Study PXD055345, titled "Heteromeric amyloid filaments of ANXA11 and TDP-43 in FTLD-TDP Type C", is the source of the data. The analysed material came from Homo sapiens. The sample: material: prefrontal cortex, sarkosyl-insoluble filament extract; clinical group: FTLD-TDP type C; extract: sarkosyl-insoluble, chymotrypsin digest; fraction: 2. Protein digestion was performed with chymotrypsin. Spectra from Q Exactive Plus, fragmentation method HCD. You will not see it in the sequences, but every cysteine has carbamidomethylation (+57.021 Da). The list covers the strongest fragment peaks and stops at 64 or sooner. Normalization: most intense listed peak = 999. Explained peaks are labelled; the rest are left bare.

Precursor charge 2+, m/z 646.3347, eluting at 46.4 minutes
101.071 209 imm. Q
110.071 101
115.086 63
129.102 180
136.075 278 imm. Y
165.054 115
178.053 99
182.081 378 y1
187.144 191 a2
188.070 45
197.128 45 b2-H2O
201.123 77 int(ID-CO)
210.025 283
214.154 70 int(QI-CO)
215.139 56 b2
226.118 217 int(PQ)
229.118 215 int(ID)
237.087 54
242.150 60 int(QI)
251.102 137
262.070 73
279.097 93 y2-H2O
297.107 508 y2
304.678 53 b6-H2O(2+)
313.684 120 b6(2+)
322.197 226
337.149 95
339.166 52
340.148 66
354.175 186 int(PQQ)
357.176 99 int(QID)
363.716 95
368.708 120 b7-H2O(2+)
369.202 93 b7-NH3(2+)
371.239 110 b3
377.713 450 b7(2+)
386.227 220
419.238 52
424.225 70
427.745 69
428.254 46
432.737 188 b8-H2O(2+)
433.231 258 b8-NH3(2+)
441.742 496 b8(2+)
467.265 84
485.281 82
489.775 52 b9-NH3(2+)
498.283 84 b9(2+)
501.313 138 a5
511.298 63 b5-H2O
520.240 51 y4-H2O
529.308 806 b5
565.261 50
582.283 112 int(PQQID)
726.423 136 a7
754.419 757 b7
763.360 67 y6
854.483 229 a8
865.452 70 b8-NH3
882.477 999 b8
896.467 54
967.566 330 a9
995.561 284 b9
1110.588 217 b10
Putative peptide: TIRGTPQQIDY
How sure: firm, 99%
Mods: none | Formula: C56H90N16O19 | Bonds covered: 8 of 10 | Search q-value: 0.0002 | Source protein: Far upstream element-binding protein 1 (FUBP1, Q96AE4) | Location: 428-438 | Measured neutral mass: 1290.655 Da